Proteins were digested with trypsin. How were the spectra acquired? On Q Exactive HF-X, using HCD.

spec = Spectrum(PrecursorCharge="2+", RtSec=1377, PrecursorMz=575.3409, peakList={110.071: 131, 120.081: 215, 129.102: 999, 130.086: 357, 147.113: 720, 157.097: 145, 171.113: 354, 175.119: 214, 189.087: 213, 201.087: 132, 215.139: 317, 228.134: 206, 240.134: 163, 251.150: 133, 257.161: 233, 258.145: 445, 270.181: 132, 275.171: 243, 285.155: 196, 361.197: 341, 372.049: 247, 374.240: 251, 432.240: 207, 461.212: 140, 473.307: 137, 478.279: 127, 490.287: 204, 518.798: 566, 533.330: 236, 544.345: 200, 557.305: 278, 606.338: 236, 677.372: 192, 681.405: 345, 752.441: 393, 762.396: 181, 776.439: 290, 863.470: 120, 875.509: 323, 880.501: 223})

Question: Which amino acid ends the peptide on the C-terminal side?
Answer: Lysine, K.

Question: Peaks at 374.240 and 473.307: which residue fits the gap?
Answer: Observed 99.067, residue mass 99.068, matched to valine (V).

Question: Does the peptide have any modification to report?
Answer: Modifications to report: none.

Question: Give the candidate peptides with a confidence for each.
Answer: IGVQAHAVVQK (99%)

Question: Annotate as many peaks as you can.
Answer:
m/z 129.102: y(1)-18
m/z 147.113: y(1)
m/z 518.798: y(10)^2+
m/z 258.145: y(2)-17
m/z 752.441: y(7)
m/z 130.086: y(1)-17
m/z 171.113: b(2)
m/z 681.405: y(6)
m/z 875.509: b(9)
m/z 776.439: b(8)
m/z 374.240: y(3)
m/z 275.171: y(2)
m/z 606.338: b(6)
m/z 257.161: y(2)-18
m/z 880.501: y(8)
m/z 432.240: y(8)-17^2+
m/z 228.134: internal VQ
m/z 490.287: y(9)^2+
m/z 544.345: y(5)
m/z 285.155: internal GVQ
m/z 677.372: b(7)
m/z 157.097: internal GV
m/z 473.307: y(4)
m/z 270.181: b(3)
m/z 110.071: imm. H
m/z 863.470: y(8)-17

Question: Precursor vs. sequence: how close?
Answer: The calculated m/z equals 575.3406; accordingly, the error equals +0.6 ppm.